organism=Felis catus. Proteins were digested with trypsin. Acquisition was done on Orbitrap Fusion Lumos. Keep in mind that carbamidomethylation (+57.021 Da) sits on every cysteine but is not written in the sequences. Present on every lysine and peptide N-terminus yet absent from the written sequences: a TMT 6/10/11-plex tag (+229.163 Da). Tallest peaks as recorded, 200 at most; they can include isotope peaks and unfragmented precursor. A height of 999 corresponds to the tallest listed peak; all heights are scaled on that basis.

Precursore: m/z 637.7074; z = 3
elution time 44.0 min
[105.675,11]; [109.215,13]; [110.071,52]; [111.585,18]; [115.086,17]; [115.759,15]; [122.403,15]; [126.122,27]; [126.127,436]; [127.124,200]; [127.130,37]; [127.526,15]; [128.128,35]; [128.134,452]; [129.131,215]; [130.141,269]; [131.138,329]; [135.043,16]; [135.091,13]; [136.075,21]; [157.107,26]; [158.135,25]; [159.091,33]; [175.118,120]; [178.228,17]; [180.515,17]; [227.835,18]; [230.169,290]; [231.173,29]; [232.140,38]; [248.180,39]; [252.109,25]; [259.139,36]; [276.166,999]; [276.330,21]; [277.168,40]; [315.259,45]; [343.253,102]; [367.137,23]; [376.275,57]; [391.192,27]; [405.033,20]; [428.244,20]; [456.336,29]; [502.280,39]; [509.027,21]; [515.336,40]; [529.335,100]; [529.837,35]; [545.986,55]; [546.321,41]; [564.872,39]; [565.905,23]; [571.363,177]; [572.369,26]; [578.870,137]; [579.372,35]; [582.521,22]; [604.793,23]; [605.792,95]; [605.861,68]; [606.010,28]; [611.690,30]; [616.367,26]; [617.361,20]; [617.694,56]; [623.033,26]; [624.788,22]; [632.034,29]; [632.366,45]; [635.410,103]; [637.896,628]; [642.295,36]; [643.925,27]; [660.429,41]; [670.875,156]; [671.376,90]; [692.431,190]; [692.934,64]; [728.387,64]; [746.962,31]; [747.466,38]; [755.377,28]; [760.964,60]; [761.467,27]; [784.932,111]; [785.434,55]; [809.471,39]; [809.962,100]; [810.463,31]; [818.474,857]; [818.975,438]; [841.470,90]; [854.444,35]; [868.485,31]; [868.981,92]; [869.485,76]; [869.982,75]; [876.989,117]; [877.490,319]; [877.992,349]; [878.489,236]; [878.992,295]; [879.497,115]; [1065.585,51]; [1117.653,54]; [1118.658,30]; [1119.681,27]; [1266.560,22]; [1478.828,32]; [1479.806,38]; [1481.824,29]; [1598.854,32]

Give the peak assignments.
  175.118 y1 +R
  276.166 y2 +T
  391.192 y3 +D
  642.295 y5 +NH
  755.377 y6 +I
  854.444 y7 +V
  670.875 y9^2+ +KE
  728.387 y10^2+ +D
  784.932 y11^2+ +I
  343.253 b1 +L
  456.336 b2 +I
  571.363 b3 +D
  529.335 b5^2+ +KE
  578.870 b6^2+ +V
  635.410 b7^2+ +I
  692.431 b8^2+ +N
  760.964 b9^2+ +H
  818.474 b10^2+ +D
  157.107 y1-18
  259.139 y2-17
  809.471 b10-18^2+
  809.962 b10-17^2+
  315.259 a1
  632.034 parent-17^3+
  252.109 int. NH
  367.137 int. NHD
  110.071 Imm-H
  230.169 tag ion
  126.122 reporter
  126.127 reporter
  127.124 reporter
  127.130 reporter
  128.128 reporter
  128.134 reporter
  129.131 reporter
  130.141 reporter
  131.138 reporter
  231.173 tag ion isotope
  277.168 y2 isotope
  529.837 b5^2+ isotope
  572.369 b3 isotope
  579.372 b6^2+ isotope
  632.366 parent-17^3+ isotope
  671.376 y9^2+ isotope
  692.934 b8^2+ isotope
  761.467 b9^2+ isotope
  785.434 y11^2+ isotope
  810.463 b10-17^2+ isotope
  818.975 b10^2+ isotope

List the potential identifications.
LIDKEVINHDTR
Reliability: 0.99

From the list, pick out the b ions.
b1, b2, b3, b5, b6, b7, b8, b9 and b10.

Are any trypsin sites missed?
It contains 1, located after K4.

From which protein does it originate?
NADH-cytochrome b5 reductase (CYB5R3, A0A1W7GKK0), residues 24 to 35 (other genes whose proteins hold it: 1).